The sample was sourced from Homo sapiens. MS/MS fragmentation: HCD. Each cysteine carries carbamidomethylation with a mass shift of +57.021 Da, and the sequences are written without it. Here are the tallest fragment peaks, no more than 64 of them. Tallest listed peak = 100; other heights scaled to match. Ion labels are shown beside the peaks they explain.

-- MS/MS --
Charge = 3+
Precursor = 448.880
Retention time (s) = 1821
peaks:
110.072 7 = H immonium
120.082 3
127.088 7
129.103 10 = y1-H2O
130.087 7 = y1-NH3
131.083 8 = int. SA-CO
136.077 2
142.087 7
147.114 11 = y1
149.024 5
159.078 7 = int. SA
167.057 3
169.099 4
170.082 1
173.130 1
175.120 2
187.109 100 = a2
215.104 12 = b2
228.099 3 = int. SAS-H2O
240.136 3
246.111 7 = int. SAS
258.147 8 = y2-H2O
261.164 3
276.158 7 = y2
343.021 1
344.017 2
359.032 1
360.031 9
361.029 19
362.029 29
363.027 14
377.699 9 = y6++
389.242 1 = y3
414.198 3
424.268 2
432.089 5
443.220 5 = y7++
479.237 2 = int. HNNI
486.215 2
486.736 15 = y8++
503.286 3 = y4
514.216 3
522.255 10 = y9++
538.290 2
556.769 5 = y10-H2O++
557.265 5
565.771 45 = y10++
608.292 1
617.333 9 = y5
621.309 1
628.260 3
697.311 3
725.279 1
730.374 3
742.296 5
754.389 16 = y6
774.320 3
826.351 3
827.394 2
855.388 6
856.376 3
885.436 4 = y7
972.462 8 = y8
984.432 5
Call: DVSASMHNNIEK
Confidence in the match: very strong
Bond coverage: 10 of 11
Protein: Integrin beta-8 (ITGB8, P26012)
Location: 154-165
Organism: Homo sapiens
Precursor neutral mass: 1343.618 Da